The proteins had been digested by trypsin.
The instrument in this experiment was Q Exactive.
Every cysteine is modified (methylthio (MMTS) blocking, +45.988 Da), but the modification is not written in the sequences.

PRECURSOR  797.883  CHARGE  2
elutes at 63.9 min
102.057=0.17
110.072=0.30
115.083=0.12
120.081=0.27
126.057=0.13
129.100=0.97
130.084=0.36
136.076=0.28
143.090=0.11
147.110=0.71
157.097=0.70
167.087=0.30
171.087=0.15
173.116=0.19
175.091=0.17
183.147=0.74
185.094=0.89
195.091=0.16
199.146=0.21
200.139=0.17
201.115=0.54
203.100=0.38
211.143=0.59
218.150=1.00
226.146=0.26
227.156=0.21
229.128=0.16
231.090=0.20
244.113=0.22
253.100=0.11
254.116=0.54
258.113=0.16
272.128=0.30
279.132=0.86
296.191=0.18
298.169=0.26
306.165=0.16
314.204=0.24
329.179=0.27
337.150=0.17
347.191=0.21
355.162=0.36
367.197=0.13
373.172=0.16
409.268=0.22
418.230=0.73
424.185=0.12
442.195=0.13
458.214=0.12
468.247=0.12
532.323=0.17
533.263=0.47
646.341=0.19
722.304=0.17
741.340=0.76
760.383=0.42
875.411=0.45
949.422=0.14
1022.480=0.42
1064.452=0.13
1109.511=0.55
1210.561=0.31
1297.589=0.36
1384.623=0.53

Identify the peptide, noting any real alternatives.
IPSSTSFDNLDAEAK, probability 99%

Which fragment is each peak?
y2 218.15, y3 347.19, y4 418.23, y6 646.34, y7 760.38, y8 875.41, y9 1022.48, y10 1109.51, y11 1210.56, y12 1297.59, y13 1384.62, y14++ 741.34, b2 211.14, b9 949.42, y1-NH3 130.08, y2-H2O 200.14, y3-H2O 329.18, b4-H2O 367.20, b5-H2O 468.25, a2 183.15, int. PS-CO 157.10, int. PS 185.09, int. PSST 373.17, immonium F 120.08